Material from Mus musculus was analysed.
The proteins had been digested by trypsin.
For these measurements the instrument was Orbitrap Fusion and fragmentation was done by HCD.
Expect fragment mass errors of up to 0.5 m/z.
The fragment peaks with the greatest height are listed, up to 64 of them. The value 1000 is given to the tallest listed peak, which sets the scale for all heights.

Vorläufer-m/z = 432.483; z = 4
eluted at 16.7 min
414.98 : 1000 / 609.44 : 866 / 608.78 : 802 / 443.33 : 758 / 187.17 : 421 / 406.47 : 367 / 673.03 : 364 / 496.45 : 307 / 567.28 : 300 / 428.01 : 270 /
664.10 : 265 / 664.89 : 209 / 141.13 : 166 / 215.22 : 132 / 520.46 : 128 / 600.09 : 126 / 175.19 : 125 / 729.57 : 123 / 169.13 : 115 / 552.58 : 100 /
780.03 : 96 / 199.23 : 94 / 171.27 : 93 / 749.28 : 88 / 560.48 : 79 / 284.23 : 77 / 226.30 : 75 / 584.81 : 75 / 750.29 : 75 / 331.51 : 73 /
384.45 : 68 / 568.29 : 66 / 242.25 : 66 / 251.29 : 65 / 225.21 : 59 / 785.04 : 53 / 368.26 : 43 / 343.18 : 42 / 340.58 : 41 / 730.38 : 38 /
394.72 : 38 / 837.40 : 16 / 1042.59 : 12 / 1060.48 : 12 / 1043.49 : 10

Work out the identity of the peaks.
141.13  a2
169.13  b2
175.19  y1
242.25  a3
251.29  y4^2
384.45  y6^2
406.47  y10^3
496.45  y8^2
520.46  y13^3
560.48  y9^2
600.09  y10-18^2
608.78  y10^2
664.10  y11-18^2
673.03  y11^2
729.57  y12^2
780.03  y13^2

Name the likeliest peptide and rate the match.
* APTIQPQHSHEAVRR | near certain

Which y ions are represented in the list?
y1, y4, y6, y8, y9, y10, y11, y12 and y13.

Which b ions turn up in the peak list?
b2.

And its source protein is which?
Protein FAM131B (Fam131b, Q3TY60), residues 94 to 108.

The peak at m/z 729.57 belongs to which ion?
The ion y12^2 gives the peak at m/z 729.57; it corresponds to the last 12 residues (IQPQHSHEAVRR), charge 2+.